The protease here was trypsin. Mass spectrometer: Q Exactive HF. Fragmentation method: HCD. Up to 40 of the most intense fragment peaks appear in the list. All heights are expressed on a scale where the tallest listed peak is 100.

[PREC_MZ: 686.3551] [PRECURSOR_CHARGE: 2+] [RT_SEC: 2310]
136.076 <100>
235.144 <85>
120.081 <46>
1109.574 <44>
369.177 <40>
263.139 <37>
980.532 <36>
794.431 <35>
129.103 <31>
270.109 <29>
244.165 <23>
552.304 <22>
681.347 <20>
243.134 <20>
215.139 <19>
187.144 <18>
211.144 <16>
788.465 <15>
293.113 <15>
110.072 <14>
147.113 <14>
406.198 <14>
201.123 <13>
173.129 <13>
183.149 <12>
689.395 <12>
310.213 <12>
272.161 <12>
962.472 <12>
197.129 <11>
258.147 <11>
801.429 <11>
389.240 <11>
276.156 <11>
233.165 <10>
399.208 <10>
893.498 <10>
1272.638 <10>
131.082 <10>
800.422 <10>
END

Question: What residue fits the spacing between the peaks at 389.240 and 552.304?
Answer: For a gap of 163.064, the match is tyrosine (Y), with residue mass 163.063.

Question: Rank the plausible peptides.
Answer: VYESVIEYIEK, probability 99%

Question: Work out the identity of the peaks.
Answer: 147.113 (y1), 276.156 (y2), 389.240 (y3), 552.304 (y4), 681.347 (y5), 794.431 (y6), 893.498 (y7), 980.532 (y8), 1109.574 (y9), 1272.638 (y10), 263.139 (b2), 129.103 (y1-H2O), 258.147 (y2-H2O), 235.144 (a2), 215.139 (int(IE-CO)), 243.134 (int(IE)), 293.113 (int(YE)), 406.198 (int(IEY)), 136.076 (imm. Y)

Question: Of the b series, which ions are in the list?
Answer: b2.

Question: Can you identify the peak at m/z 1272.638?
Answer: The peak at m/z 1272.638 comes from y10, that is, the last 10 residues (YESVIEYIEK), charge 1+.

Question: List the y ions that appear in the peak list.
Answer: y1, y2, y3, y4, y5, y6, y7, y8, y9 and y10.

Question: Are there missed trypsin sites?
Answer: No, none.